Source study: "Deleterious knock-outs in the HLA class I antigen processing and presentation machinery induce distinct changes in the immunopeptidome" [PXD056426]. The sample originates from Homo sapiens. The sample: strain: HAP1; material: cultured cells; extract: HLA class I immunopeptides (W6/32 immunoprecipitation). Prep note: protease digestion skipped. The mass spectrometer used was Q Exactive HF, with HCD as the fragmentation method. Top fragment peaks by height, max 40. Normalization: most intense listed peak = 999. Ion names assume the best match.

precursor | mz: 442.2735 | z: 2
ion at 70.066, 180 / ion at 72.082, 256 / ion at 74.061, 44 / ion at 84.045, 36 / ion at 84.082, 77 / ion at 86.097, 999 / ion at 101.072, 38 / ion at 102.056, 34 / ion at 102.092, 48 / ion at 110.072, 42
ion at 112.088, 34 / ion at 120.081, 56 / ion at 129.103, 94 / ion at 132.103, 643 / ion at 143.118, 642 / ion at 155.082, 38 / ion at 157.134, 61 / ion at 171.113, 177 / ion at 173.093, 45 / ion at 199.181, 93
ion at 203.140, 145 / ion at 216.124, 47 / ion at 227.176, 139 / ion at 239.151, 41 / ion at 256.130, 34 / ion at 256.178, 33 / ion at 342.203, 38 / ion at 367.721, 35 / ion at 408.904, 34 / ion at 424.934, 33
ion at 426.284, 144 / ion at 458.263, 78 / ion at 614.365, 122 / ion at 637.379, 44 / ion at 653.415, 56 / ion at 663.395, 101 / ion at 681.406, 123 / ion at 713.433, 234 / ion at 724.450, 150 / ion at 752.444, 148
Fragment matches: y1 +L = 132.103, y2 +A = 203.140, y5 +PGT = 458.263, y6 +R = 614.365, y7 +V = 713.433, b2 +GL = 171.113, b4 +VR = 426.284, b7 +PGT = 681.406, b8 +A = 752.444, b7-H2O = 663.395, b8-H2O++ = 367.721, a2 = 143.118, a7 = 653.415, a8 = 724.450, int. PG = 155.082, int. TA = 173.093, int. PGT = 256.130, int. VR = 256.178, imm(P) = 70.066, imm(V) = 72.082, imm(T) = 74.061, imm(L/I) = 86.097, imm(R-NH3) = 112.088
First choice: GLVRPGTAL
Est. probability: 0.99
Modifications: none
Calculated monoisotopic mass: 882.5287 Da
Precursor mass error: +4.2 ppm
Intensity explained: 82%
Bonds covered: 5 of 8
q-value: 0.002
Protein match: Desmoplakin (DSP, P15924)
Location: 2281-2289
Precursor neutral mass: 882.532 Da
Order not shown by the fragments: G1-L2, P5-T7